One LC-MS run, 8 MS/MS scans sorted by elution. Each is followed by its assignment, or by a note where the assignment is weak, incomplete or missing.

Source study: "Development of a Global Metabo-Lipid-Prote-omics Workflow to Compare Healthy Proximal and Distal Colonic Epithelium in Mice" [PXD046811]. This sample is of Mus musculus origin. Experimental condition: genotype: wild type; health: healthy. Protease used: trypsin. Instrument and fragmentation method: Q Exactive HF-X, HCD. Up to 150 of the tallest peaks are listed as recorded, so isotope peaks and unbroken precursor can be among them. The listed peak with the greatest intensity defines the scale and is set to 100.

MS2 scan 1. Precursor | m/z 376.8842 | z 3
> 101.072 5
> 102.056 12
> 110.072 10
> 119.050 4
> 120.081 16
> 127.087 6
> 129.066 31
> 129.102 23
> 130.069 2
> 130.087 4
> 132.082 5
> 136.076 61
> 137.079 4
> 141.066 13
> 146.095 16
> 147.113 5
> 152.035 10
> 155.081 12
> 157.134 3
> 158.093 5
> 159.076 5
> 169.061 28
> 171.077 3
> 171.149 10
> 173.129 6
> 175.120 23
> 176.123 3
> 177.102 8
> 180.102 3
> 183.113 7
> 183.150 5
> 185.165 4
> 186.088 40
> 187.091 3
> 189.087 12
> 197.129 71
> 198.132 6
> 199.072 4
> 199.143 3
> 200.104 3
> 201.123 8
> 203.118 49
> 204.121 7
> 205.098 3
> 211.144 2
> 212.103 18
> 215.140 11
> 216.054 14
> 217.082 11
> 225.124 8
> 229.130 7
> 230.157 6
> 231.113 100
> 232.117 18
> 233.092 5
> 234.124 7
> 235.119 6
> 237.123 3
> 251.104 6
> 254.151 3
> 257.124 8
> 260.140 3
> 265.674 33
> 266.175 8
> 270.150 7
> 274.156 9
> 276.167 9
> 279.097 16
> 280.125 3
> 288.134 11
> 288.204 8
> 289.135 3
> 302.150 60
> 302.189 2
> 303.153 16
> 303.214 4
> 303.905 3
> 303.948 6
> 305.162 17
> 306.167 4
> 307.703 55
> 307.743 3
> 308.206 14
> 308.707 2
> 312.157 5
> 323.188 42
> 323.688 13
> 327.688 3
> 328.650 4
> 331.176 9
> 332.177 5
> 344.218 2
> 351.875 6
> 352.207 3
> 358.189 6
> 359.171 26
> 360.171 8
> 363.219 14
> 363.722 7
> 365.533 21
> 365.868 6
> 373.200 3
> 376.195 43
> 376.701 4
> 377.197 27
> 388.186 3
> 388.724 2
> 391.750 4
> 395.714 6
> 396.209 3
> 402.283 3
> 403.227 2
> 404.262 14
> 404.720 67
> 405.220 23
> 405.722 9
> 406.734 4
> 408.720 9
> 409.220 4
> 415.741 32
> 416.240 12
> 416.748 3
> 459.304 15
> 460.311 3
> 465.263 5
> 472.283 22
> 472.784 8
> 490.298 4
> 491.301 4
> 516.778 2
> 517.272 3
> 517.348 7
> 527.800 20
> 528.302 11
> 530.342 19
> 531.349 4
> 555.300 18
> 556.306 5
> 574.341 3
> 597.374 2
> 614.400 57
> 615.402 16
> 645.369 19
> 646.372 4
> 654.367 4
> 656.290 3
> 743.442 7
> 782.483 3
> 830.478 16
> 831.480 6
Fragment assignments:
m/z 614.40: y5+
m/z 307.70: y5++
m/z 186.09: b2+
m/z 415.74: y7++
m/z 169.06: b2-NH3+
m/z 175.12: y1+
m/z 472.28: y8++
m/z 527.80: y9-NH3++
m/z 830.48: y7+
m/z 615.40: y5+ isotope
m/z 404.26: y3+
m/z 363.22: y6-H2O++
m/z 308.21: y5++ isotope
m/z 102.06: imm. E
m/z 416.24: y7++ isotope
m/z 528.30: y9-NH3++ isotope
m/z 276.17: y2+
m/z 472.78: y8++ isotope
m/z 517.35: y4+
m/z 363.72: y6-H2O++ isotope
m/z 743.44: y6+
m/z 831.48: y7+ isotope
m/z 158.09: a2+
m/z 101.07: imm. Q
m/z 406.73: y7-H2O++
m/z 187.09: b2+ isotope
m/z 176.12: y1+ isotope
m/z 597.37: y5-NH3+
m/z 308.71: y5++ 2nd isotope
Interpretation: GQISEPLKTR
P(correct): 99%
Calculated mass: 1127.6299 Da | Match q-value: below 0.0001 | Organism: Mus musculus | Order taken from the database: G1-Q2

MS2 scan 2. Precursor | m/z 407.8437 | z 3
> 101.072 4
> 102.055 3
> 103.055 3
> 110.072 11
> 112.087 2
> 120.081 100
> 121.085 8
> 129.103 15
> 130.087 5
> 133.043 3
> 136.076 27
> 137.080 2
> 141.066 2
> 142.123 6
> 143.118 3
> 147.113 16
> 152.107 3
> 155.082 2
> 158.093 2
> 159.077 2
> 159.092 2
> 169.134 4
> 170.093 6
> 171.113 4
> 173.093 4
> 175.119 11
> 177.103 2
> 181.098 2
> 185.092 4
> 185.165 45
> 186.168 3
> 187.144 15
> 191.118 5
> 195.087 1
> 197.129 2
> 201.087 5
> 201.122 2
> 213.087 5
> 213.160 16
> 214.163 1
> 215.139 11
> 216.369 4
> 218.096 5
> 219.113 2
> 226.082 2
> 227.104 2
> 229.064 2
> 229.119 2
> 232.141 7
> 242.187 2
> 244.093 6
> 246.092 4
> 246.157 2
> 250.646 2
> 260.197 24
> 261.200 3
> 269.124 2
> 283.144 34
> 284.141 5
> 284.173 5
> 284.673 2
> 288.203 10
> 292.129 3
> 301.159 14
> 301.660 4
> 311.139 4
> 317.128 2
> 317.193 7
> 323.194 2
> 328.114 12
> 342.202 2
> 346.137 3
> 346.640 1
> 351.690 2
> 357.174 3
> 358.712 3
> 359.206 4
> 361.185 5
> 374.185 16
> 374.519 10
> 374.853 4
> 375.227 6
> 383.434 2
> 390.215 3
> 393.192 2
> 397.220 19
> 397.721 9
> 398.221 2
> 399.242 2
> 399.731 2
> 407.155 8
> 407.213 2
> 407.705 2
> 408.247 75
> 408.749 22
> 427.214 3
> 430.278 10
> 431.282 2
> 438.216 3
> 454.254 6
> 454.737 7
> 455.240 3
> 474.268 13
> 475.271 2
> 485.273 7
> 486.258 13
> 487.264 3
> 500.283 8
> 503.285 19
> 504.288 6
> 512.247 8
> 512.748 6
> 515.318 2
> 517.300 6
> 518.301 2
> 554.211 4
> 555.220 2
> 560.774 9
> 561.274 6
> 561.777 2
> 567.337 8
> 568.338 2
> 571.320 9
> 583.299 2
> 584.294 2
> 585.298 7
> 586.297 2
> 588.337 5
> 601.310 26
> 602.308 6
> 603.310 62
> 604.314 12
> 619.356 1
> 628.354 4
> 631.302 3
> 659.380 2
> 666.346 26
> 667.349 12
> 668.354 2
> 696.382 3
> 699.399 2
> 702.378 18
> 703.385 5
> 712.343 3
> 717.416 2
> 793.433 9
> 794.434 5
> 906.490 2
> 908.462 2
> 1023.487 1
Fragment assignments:
m/z 120.08: imm. F
m/z 110.07: imm. H
m/z 175.12: y1+
m/z 121.09: imm. F isotope
m/z 512.25: y4-H2O+
m/z 631.30: y5+
m/z 438.22: y7++
m/z 133.04: imm. C(cam)
m/z 159.08: a2+
m/z 112.09: imm. R-NH3
m/z 393.19: y3+
m/z 158.09: y1-NH3+
Interpretation: ADC[Carbamidomethyl]PFTHMSR
P(correct): 90%
Calculated mass: 1220.5067 Da | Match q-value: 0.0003 | Organism: Mus musculus | Order taken from the database: A1-C3, P4-F5, T6-H7, M8-S9

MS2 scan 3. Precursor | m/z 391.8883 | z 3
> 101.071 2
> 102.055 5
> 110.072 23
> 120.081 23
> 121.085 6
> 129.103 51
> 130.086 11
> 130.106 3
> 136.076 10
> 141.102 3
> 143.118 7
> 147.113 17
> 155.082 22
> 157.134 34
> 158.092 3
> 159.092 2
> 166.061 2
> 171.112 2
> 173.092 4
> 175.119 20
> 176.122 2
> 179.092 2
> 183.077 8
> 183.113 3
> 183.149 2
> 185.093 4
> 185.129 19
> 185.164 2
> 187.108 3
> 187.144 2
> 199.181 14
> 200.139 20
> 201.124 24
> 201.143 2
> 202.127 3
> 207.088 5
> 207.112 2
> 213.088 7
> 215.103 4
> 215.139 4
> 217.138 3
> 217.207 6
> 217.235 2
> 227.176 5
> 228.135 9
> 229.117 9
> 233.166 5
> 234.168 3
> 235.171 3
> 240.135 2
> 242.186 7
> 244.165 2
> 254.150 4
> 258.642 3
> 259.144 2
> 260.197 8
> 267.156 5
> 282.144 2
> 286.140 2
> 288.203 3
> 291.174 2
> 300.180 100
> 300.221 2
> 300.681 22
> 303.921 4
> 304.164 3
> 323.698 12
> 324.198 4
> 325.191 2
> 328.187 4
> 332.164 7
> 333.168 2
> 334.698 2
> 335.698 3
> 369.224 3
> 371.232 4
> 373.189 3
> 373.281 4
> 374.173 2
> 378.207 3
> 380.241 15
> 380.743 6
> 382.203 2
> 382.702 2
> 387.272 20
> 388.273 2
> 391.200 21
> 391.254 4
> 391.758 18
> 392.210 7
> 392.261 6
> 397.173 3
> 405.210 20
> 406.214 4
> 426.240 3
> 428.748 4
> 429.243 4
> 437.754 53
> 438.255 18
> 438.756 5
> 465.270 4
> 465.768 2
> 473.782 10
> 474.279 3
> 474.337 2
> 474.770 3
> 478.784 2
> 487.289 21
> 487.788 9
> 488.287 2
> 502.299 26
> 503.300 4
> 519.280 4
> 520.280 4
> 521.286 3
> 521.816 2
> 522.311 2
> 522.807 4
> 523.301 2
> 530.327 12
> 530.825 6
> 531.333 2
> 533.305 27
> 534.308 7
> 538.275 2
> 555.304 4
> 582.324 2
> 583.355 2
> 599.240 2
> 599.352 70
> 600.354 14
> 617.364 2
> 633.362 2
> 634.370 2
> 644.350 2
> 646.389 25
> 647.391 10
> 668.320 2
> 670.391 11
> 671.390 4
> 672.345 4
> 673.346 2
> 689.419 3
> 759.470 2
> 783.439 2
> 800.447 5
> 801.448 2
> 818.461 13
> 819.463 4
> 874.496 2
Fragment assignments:
m/z 437.75: y7++
m/z 533.31: y4+
m/z 646.39: y5+
m/z 487.29: y8++
m/z 405.21: y3+
m/z 175.12: y1+
m/z 438.26: y7++ isotope
m/z 380.24: y6++
m/z 323.70: y5++
m/z 647.39: y5+ isotope
m/z 487.79: y8++ isotope
m/z 183.08: b2-H2O+
m/z 534.31: y4+ isotope
m/z 380.74: y6++ isotope
m/z 438.76: y7++ 2nd isotope
m/z 267.16: y4++
m/z 102.06: a1+
m/z 324.20: y5++ isotope
m/z 406.21: y3+ isotope
m/z 429.24: y7-NH3++
m/z 328.19: int VDI
m/z 173.09: a2+
m/z 428.75: y7-H2O++
m/z 522.81: y9++
m/z 371.23: y6-H2O++
m/z 397.17: b4-H2O+
m/z 258.64: y4-NH3++
m/z 304.16: y2+
m/z 158.09: y1-NH3+
m/z 282.14: b3-H2O+
m/z 759.47: y6+
m/z 874.50: y7+
m/z 488.29: y8++ 2nd isotope
m/z 176.12: y1+ isotope
m/z 259.14: y4-NH3++ isotope
m/z 286.14: int AVD
Interpretation: EAVDILKTER
P(correct): 99%
Calculated mass: 1172.6401 Da | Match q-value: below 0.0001 | Organism: Mus musculus | Order taken from the database: none
Another precursor seems to contribute: LLKENTTLLK/3 at m/z 391.58, with y1+ 147.11, b2+ 227.18, y2+ 260.20, y3+ 373.28, y6+ 689.42, b7+ 800.45, y7+ 818.46

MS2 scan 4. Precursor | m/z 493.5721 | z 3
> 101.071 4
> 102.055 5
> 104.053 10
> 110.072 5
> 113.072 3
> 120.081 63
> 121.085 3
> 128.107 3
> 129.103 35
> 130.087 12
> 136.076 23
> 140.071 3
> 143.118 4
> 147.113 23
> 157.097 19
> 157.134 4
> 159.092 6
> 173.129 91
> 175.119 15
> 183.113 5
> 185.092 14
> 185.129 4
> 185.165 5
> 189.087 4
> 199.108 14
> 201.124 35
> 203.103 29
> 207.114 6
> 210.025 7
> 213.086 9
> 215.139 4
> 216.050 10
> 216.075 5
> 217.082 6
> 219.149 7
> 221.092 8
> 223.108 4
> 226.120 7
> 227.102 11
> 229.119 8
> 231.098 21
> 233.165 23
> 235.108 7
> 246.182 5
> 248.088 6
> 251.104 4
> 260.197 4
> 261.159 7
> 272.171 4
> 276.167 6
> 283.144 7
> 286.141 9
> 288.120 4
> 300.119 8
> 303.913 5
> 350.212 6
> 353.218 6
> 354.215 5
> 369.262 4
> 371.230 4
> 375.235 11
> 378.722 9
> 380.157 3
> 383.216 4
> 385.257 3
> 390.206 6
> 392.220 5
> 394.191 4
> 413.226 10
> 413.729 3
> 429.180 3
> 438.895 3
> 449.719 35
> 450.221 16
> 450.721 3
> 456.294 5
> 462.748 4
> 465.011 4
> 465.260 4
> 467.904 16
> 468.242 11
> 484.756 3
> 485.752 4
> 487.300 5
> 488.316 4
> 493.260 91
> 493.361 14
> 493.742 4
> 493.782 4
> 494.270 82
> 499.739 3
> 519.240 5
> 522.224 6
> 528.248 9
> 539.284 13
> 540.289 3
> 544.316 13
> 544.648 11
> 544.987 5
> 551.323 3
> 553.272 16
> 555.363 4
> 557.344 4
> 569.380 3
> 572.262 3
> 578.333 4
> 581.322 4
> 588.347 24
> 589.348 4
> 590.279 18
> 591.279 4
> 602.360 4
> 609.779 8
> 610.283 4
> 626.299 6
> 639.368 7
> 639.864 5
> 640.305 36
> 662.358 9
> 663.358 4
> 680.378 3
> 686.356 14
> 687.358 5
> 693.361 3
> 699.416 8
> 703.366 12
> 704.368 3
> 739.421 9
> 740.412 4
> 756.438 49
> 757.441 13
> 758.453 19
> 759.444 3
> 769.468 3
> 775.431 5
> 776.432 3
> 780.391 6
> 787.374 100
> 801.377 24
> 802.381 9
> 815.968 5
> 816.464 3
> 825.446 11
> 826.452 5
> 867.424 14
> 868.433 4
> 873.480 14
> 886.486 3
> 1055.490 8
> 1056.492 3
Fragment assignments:
m/z 120.08: imm. F
m/z 129.10: y1-H2O+
m/z 233.17: a2+
m/z 147.11: y1+
m/z 136.08: imm. Y
m/z 867.42: y8+
m/z 130.09: y1-NH3+
m/z 104.05: imm. M
m/z 528.25: y10++
m/z 609.78: y11++
m/z 1055.49: y10+
m/z 261.16: b2+
m/z 780.39: y7+
m/z 519.24: y10-H2O++
m/z 610.28: y11++ isotope
m/z 578.33: y5+
m/z 868.43: y8+ isotope
m/z 121.09: imm. F isotope
m/z 499.74: y9++
m/z 1056.49: y10+ isotope
m/z 693.36: y6+
Interpretation: LFYGMSSDTAMKK
P(correct): 99%
Calculated mass: 1477.6945 Da | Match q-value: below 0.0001 | Organism: Mus musculus | Order taken from the database: L1-F2, T9-K12
Another precursor seems to contribute: IDGITIQAR/2 at m/z 493.79, with y1+ 175.12, b2+ 229.12, b3+ 286.14, y4+ 487.30, y5+ 588.35, y7+ 758.45, y8+ 873.48

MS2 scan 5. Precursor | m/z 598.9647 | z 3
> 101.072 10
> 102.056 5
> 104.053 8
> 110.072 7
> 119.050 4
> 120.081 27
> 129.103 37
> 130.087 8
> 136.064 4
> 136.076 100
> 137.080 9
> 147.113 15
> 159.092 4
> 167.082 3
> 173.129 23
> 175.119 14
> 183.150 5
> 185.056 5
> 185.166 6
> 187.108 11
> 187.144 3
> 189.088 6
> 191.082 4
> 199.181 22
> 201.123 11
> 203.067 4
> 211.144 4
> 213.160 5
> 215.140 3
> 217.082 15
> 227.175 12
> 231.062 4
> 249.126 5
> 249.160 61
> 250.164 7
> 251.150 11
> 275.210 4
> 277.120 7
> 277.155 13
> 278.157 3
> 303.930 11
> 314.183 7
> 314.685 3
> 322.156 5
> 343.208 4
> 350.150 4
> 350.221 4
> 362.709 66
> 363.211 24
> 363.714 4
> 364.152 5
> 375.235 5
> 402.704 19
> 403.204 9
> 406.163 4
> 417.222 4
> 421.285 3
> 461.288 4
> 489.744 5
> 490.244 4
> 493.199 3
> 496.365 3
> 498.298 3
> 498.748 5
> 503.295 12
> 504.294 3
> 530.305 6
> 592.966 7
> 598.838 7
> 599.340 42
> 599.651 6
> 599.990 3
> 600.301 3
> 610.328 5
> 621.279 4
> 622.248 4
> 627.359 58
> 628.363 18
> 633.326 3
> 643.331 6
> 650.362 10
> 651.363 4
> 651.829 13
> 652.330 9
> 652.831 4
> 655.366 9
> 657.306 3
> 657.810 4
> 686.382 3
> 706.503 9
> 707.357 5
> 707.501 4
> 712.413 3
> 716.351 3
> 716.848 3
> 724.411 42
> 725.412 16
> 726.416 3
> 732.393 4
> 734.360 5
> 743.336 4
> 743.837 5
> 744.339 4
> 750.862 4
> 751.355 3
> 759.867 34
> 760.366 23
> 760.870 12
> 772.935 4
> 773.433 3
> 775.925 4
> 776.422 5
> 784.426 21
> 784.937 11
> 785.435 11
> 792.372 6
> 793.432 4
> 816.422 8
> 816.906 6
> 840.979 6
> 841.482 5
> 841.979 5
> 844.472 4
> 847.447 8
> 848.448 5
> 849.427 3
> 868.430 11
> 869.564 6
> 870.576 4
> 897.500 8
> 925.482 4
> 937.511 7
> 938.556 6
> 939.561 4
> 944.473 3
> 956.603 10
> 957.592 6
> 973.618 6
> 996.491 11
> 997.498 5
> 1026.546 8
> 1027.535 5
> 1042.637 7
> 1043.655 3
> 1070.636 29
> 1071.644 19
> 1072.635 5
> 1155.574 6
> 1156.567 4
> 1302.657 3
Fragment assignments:
m/z 136.08: imm. Y
m/z 249.16: a2+
m/z 129.10: y1-H2O+
m/z 759.87: y12++
m/z 120.08: imm. F
m/z 760.37: y12++ isotope
m/z 784.43: y6+
m/z 147.11: y1+
m/z 651.83: y10++
m/z 277.16: b2+
m/z 760.87: y12++ 2nd isotope
m/z 785.44: y6+ isotope
m/z 652.33: y10++ isotope
m/z 655.37: y5+
m/z 137.08: imm. Y isotope
m/z 130.09: y1-NH3+
m/z 1026.55: y8+
m/z 816.42: y13++
m/z 897.50: y7+
m/z 250.16: a2+ isotope
m/z 110.07: imm. H
m/z 592.97: prec-H2O+++
m/z 1155.57: y9+
m/z 102.06: imm. E
m/z 707.36: y11-H2O++
m/z 364.15: int SEF
m/z 275.21: y2+
m/z 1156.57: y9+ isotope
m/z 461.29: y3+
m/z 406.16: int EFE
m/z 159.09: imm. W
m/z 652.83: y10++ 2nd isotope
m/z 750.86: y12-H2O++
m/z 1302.66: y10+
m/z 716.85: y11++ isotope
m/z 278.16: b2+ isotope
m/z 716.35: y11++
Interpretation: YLSEFEEIEGHWKK
P(correct): 99%
Calculated mass: 1793.8625 Da | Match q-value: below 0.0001 | Order taken from the database: G10-H11
Another precursor seems to contribute: ILIRPLYSNPPLNGAR/3 at m/z 598.69, with y1+ 175.12, b2+ 227.18, y4+ 417.22, b4+ 496.37, y5+ 530.31, y6+ 627.36, b6+ 706.50, y7+ 724.41, b7+ 869.56, y9+ 925.48, b9+ 1070.64

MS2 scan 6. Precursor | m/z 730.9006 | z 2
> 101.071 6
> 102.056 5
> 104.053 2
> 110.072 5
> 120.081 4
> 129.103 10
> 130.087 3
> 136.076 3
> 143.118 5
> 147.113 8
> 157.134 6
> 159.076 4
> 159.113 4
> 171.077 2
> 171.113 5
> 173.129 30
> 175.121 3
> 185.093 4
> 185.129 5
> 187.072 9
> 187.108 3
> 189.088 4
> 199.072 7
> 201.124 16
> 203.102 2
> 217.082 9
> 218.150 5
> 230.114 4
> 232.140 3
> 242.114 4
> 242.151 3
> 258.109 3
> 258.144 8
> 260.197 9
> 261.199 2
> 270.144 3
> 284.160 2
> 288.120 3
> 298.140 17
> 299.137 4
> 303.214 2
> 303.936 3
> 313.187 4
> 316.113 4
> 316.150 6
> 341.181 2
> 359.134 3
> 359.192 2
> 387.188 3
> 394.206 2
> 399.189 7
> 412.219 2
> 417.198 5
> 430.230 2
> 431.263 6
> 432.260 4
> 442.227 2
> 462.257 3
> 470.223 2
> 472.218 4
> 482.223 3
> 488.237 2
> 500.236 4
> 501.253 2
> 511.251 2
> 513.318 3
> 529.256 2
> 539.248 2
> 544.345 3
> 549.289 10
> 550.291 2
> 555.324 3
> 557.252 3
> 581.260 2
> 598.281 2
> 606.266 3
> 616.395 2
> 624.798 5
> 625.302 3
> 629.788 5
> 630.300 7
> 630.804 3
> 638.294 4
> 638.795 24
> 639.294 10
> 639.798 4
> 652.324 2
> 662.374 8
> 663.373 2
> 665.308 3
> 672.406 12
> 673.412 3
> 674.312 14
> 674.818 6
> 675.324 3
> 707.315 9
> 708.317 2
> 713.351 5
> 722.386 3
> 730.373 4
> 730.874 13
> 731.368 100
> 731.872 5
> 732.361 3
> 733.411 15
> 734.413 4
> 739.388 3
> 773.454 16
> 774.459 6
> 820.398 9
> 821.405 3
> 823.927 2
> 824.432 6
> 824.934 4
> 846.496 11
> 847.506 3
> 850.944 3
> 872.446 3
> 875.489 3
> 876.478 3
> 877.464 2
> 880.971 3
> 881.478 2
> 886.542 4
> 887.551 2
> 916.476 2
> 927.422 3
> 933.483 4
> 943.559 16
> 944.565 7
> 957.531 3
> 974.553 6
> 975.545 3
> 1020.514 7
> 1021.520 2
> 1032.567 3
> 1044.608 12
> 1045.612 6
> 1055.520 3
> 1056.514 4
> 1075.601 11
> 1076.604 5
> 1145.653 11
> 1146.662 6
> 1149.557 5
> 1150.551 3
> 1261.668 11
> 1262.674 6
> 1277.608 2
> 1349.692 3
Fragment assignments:
m/z 298.14: b3-H2O+
m/z 201.12: y2-NH3+
m/z 943.56: y10+
m/z 773.45: y8+
m/z 1044.61: y11+
m/z 672.41: y7+
m/z 1145.65: y12+
m/z 129.10: y1-H2O+
m/z 217.08: b2+
m/z 147.11: y1+
m/z 944.57: y10+ isotope
m/z 199.07: b2-H2O+
m/z 399.19: b4-H2O+
m/z 316.15: b3+
m/z 431.26: y4+
m/z 1045.61: y11+ isotope
m/z 1146.66: y12+ isotope
m/z 774.46: y8+ isotope
m/z 218.15: y2+
m/z 417.20: b4+
m/z 230.11: int TGA
m/z 500.24: b5-H2O+
m/z 886.54: y9+
m/z 189.09: a2+
m/z 673.41: y7+ isotope
m/z 544.35: y5+
m/z 722.39: prec-NH3++
m/z 242.15: int GAL
m/z 557.25: b6-H2O+
m/z 130.09: y1-NH3+
m/z 887.55: y9+ isotope
m/z 359.19: int VTTG
Interpretation: DTVTTGLTGALNVAK
P(correct): 50%
Other candidates: DTVTTGLTGAINVAK [50%]
The I/L forms fit the peaks equally well.

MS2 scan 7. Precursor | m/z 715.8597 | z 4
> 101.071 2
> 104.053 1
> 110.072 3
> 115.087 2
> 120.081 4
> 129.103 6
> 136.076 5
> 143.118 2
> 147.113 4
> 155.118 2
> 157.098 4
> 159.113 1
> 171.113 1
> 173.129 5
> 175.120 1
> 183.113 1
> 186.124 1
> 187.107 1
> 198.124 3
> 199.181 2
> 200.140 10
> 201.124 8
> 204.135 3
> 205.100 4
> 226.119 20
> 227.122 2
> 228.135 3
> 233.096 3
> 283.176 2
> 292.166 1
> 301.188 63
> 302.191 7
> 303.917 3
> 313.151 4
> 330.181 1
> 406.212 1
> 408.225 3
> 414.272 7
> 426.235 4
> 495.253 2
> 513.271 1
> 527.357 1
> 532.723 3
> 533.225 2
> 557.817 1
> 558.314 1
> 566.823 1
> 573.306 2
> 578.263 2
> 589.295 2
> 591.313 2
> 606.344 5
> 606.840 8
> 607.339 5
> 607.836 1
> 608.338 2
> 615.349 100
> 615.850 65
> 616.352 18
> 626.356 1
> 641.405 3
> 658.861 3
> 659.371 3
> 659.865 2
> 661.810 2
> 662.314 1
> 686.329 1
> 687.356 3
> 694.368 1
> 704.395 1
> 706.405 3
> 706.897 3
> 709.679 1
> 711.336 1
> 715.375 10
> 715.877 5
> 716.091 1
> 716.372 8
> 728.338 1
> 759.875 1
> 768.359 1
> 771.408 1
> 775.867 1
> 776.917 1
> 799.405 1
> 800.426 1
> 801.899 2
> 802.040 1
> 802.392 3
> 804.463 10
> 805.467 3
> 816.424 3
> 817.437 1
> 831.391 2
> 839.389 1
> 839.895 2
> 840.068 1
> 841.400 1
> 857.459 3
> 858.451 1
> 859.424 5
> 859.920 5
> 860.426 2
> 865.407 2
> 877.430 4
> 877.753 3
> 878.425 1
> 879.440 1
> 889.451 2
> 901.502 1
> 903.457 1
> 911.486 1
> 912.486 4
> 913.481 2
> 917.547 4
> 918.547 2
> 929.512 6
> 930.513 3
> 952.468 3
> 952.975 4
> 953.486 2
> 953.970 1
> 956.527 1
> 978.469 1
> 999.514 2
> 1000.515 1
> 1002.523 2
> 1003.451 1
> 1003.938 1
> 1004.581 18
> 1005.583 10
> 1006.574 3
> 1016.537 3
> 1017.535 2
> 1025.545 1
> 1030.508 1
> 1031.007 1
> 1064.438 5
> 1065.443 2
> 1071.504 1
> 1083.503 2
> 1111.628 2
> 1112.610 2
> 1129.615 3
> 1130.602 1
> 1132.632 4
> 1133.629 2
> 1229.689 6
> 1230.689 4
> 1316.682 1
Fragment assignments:
m/z 301.19: a3+
m/z 200.14: a2+
m/z 302.19: a3+ isotope
m/z 129.10: y1-H2O+
m/z 1064.44: y9+
m/z 147.11: y1+
m/z 120.08: imm. F
m/z 228.14: b2+
m/z 532.72: y9++
m/z 110.07: imm. H
m/z 101.07: imm. Q
m/z 1065.44: y9+ isotope
m/z 533.23: y9++ isotope
m/z 578.26: y5+
m/z 104.05: imm. M
m/z 406.21: y3+
Interpretation: NITVLFLHC[Carbamidomethyl]NKLETLPEEMGDMQK
P(correct): 60%
Another precursor seems to contribute: LSPQSIYNLLPGK/2 at m/z 715.41, with b2+ 201.12, y2+ 204.14, y4+ 414.27, b4+ 426.24, b5+ 513.27, y5+ 527.36, b6+ 626.36, y6+ 641.41, y7+ 804.46, b8+ 903.46, y8+ 917.55, y9+ 1004.58, b9+ 1016.54, y11+ 1229.69

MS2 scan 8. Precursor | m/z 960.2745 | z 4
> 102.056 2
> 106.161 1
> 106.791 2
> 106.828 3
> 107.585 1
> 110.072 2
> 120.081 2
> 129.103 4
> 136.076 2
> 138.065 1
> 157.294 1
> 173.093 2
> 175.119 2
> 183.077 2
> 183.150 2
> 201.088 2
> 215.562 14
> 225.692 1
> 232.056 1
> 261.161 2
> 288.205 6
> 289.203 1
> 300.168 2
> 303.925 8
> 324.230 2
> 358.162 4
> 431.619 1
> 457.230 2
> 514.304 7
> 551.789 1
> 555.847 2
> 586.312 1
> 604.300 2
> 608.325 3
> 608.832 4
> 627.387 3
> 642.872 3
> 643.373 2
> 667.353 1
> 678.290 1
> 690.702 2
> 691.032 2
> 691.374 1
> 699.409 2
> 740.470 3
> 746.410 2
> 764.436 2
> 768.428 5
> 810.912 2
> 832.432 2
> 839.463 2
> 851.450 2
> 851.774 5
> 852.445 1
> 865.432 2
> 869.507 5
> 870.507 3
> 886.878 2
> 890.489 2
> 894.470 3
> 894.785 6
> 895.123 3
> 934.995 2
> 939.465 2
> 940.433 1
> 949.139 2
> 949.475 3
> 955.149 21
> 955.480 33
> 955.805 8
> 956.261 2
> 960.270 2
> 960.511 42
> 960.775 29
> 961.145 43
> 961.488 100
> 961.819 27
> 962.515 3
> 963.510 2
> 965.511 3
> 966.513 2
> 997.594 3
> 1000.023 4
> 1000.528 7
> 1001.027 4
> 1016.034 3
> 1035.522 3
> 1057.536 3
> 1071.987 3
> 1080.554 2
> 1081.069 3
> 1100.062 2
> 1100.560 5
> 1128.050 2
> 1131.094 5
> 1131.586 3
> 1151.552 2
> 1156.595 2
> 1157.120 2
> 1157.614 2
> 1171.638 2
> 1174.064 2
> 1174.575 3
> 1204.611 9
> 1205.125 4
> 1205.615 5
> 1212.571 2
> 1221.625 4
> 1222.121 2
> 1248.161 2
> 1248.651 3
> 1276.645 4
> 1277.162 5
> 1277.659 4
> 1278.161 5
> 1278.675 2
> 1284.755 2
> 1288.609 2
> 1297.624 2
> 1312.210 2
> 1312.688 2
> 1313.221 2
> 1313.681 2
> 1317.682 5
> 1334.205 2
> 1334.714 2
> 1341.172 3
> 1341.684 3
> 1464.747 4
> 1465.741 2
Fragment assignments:
m/z 1000.53: y17++ isotope
m/z 288.21: y2+
m/z 1001.03: y17++ 2nd isotope
m/z 1000.02: y17++
m/z 608.83: y10++ isotope
m/z 1035.52: y18++
m/z 642.87: b11++
m/z 965.51: y8+
m/z 608.33: y10++
m/z 120.08: imm. F
m/z 1334.71: y23++ isotope
m/z 175.12: y1+
m/z 1156.60: y20++
m/z 1334.21: y23++
m/z 960.27: prec++++
m/z 890.49: y7-H2O+
m/z 1284.76: b11+
m/z 102.06: imm. E
m/z 966.51: y8+ isotope
m/z 699.41: b12++
m/z 1171.64: b10+
m/z 110.07: imm. H
m/z 1312.69: y11-H2O+
m/z 691.03: y18+++ isotope
m/z 1100.06: y19++
m/z 690.70: y18+++
m/z 643.37: b11++ isotope
m/z 1312.21: b23++
m/z 1313.68: y11-H2O+ isotope
m/z 764.44: b20+++
m/z 746.41: b6+
m/z 136.08: imm. Y
m/z 551.79: y9++
Interpretation: SREIFLSQPILLELEAPLKIC[Carbamidomethyl]GDIHGQYTDLLR
P(correct): 90%
Calculated mass: 3837.0499 Da | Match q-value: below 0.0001 | Organism: Mus musculus | Order taken from the database: S1-L6, S7-I10, P17-I20, C21-D23, G26-L31